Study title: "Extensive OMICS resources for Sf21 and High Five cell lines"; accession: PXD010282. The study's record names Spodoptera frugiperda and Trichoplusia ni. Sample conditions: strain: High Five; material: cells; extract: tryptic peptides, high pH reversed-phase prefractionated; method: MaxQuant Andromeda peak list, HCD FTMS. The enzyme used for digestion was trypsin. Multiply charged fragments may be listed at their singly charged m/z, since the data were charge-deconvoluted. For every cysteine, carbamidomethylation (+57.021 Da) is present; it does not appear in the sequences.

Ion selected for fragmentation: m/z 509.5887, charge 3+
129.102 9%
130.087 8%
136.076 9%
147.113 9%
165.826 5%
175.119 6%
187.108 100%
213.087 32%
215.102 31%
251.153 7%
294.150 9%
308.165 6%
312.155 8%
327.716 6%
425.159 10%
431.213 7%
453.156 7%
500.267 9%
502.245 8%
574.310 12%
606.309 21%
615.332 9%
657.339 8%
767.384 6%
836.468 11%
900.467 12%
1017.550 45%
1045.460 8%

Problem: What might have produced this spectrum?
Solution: DVTPDVN[Deamidated]AVLAHM[Oxidation]K
Estimated confidence: 95%

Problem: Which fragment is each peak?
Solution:
129.102 → y(1)-H2O
130.087 → y(1)-NH3
147.113 → y(1)
187.108 → a(2)
213.087 → internal PD
215.102 → b(2)
294.150 → y(2)
308.165 → y(5)++
312.155 → internal PDV
431.213 → y(3)
500.267 → y(9)++
502.245 → y(4)
574.310 → y(11)-CH4SO++
606.309 → y(11)++
615.332 → y(5)
836.468 → y(8)-CH4SO
900.467 → y(8)

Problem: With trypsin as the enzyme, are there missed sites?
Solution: None.

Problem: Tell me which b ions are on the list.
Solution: b2.